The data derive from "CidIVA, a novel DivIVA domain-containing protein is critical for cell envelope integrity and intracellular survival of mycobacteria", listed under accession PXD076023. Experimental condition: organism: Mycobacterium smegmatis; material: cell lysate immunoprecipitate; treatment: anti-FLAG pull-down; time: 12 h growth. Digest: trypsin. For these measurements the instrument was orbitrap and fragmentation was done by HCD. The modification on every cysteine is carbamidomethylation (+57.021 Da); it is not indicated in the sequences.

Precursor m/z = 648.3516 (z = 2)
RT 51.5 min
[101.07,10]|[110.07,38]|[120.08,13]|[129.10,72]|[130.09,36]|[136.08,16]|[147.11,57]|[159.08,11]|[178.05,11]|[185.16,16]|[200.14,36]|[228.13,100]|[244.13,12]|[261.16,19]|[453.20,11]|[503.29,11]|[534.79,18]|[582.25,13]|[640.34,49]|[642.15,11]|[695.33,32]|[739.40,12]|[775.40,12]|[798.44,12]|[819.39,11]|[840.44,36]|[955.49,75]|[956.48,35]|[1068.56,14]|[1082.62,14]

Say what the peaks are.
{"147.11": "y(1)", "261.16": "y(2)", "503.29": "y(4)", "640.34": "y(5)", "739.40": "y(6)", "955.49": "y(8)", "1068.56": "y(9)", "534.79": "y(9)^2", "228.13": "b(3)", "129.10": "y(1)-H2O", "130.09": "y(1)-NH3", "244.13": "y(2)-NH3", "775.40": "b(8)-H2O", "200.14": "a(3)", "453.20": "int. DTVH", "110.07": "imm. H"}

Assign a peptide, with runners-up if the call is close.
GGIIDTVHELNK (0.99)

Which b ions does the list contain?
b3.

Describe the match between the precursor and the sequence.
m/z (calc) = 648.3513; error = +0.4 ppm.

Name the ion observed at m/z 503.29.
It is y(4) at m/z 503.29: the last 4 residues (ELNK), charge 1+.

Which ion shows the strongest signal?
The peak at m/z 228.13 comes from b(3), that is, the first 3 residues (GGI), charge 1+.